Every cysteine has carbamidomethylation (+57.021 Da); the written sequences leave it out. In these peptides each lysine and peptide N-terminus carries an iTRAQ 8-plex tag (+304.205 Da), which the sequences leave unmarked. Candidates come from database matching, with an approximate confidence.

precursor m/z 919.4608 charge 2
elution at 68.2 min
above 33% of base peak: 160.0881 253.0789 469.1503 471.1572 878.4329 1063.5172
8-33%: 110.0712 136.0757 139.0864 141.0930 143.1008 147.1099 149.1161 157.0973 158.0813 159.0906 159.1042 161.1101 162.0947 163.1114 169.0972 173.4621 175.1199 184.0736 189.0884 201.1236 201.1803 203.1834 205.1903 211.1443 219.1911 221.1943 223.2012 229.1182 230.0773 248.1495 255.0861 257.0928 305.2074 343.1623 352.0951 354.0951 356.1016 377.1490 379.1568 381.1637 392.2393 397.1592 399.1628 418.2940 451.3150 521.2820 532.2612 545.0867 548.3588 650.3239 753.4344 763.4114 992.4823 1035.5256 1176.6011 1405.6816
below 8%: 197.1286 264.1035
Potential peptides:
  SEELDNALNDITSL, 99%
PTMs: only the fixed ones | Elemental formula: C70[13C]7H128N19[15N]O31 | Precursor mass error: -10.3 ppm | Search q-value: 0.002 | From protein: Tropomyosin 2 (TPM2, A0A8D0ZN20) | Position in protein: 346-359 | Species: Sus scrofa | Termini: one end was not made by the enzyme | Order not fixed by the main ion series: N9-D10, I11-L14
Annotated peaks: b1 = 392.2393; b2 = 521.2820; b3 = 650.3239; b4 = 763.4114; b5 = 878.4329; b6 = 992.4823; b7 = 1063.5172; b8 = 1176.6011; b10 = 1405.6816; y2-H2O = 201.1236; a7 = 1035.5256

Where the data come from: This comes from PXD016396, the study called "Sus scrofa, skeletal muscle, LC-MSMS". The sample was prepared from Sus scrofa domesticus. Digested with trypsin. The fragmentation method was HCD, and the measurements were made on Orbitrap Fusion.